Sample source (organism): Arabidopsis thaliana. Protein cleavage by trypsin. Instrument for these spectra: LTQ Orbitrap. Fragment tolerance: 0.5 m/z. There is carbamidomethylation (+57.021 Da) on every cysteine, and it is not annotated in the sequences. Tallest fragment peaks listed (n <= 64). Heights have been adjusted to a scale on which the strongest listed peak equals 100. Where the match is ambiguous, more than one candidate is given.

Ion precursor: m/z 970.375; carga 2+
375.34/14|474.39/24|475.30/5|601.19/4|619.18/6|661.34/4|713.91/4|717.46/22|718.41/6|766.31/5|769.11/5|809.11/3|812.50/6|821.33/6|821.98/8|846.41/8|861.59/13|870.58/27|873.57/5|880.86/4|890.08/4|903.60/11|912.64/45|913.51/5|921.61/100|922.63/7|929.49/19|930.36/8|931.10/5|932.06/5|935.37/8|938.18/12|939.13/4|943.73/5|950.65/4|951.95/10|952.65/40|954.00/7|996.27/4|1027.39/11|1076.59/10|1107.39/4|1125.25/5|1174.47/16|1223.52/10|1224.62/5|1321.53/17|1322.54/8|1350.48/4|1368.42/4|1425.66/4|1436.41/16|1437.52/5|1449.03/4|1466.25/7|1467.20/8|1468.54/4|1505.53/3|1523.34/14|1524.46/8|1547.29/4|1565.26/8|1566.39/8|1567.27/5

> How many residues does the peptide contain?
The peptide has 15 residues.

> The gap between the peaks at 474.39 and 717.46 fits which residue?
It works out to 243.07, which fits tyrosine (Y) with phosphorylation (residue mass 243.03).

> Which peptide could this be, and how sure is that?
VTSESDFM[Oxidation]T[Phospho]EY[Phospho]VVTR (98%)

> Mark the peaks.
- 375.34: y3
- 474.39: y4
- 475.30: y4 M+1
- 601.19: b6-H2O
- 619.18: b6
- 661.34: y9²⁺
- 717.46: y5
- 718.41: y5 M+1
- 766.31: b7
- 821.33: y13-H3PO4²⁺
- 846.41: y6
- 861.59: y13-H2O²⁺
- 870.58: y13²⁺
- 921.61: parent-H3PO4²⁺
- 929.49: y7-H3PO4
- 930.36: y7-H3PO4 M+1
- 996.27: b9-H3PO4
- 1027.39: y7
- 1076.59: y8-H3PO4 or b9-H2O
- 1174.47: y8
- 1223.52: b10 or y9-H3PO4
- 1321.53: y9
- 1322.54: y9 M+1
- 1368.42: b11-H3PO4
- 1425.66: y11-H3PO4
- 1436.41: y10
- 1437.52: y10 M+1
- 1505.53: y11-H2O
- 1523.34: y11
- 1524.46: y11 M+1

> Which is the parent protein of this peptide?
Mitogen-activated protein kinase 6 (MPK6, Q39026), residues 213 to 227.

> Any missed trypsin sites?
The peptide contains none.

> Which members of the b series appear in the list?
b6 and b7.

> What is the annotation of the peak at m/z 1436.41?
The peak at m/z 1436.41 comes from y10, that is, the last 10 residues (DFMTEYVVTR), charge 1+.